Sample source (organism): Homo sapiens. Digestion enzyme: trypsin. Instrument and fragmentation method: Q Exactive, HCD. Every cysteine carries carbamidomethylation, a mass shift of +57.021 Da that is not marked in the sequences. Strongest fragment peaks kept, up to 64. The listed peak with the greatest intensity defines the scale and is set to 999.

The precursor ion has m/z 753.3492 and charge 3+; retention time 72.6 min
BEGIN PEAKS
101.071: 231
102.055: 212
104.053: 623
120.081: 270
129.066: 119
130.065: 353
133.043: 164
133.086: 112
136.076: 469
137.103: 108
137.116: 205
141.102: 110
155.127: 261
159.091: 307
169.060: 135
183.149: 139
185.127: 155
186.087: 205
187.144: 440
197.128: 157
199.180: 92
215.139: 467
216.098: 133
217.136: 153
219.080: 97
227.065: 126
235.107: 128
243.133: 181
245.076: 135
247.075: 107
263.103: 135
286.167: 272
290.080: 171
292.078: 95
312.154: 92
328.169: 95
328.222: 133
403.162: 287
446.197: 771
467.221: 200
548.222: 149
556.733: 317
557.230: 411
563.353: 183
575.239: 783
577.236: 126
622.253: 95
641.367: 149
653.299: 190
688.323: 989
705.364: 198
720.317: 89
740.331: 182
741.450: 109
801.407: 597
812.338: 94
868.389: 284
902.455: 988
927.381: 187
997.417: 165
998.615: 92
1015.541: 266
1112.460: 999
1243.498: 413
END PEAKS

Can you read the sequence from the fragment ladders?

The precursor has m/z 753.3492 and charge 3+, which gives a neutral mass of 2257.026 Da.

The y series is read from the C-terminus and starts from water plus a proton (19.018):
y1 155.127: +136.109 = K(+8.01)
y2 286.167: +131.040 = M
y3 446.197: +160.030 = C(+57.02)
y4 575.239: +129.042 = E
y5 688.323: +113.084 = L/I
y6 801.407: +113.084 = L/I
y7 902.455: +101.048 = T
y8 1015.541: +113.086 = L/I
Interval from the last y ion to the full peptide (MH+): 1242.49 = a stretch of undetermined residues

b ions in order from the N-terminus, measured from a proton (1.007):
b2 186.087: +185.080 = tentatively A + N, or G + Q, order unknown
b? 467.221: +281.134 = a stretch of undetermined residues
b? 653.299: +186.078 = W
b? 740.331: +87.032 = S
b? 868.389: +128.058 = Q
b? 1112.460: +244.071 = tentatively D + E, or M(+15.99) + P, order unknown
b? 1243.498: +131.038 = M

These steps get as far as <185.080><281.134>WSQ<244.071>MLTLLECMK(+8), leaving the gaps open. L is written for L/I.

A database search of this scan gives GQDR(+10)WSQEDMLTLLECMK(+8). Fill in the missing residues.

185.080: GQ, 185.080 by calculation
281.134: DR(+10), 281.136 by calculation
244.071: ED, 244.070 by calculation
Calculated mass 2257.030 Da; observed 2257.026 Da.

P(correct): 99%
Assignments: 101.071 Q immonium | 102.055 E immonium | 104.053 M immonium | 133.043 C(cam) immonium | 137.116 y1-H2O | 155.127 y1 | 159.091 W immonium | 169.060 b2-NH3 | 186.087 b2 | 187.144 internal-LT-CO | 197.128 internal-LT-H2O | 215.139 internal-LT | 216.098 internal-SQ | 219.080 internal-DM-CO | 227.065 internal-ED-H2O | 243.133 internal-LE | 245.076 internal-ED | 247.075 internal-DM | 286.167 y2 | 290.080 internal-EC | 292.078 internal-CM | 328.222 internal-LTL | 403.162 internal-LEC | 446.197 y3 | 467.221 b4 | 548.222 b9-NH3(2+) | 556.733 b9(2+) | 557.230 y4-H2O | 575.239 y4 | 622.253 b10(2+) | 653.299 b5 | 688.323 y5 | 720.317 b12-H2O(2+) | 740.331 b6 | 801.407 y6 | 868.389 b7 | 902.455 y7 | 1015.541 y8 | 1112.460 b9 | 1243.498 b10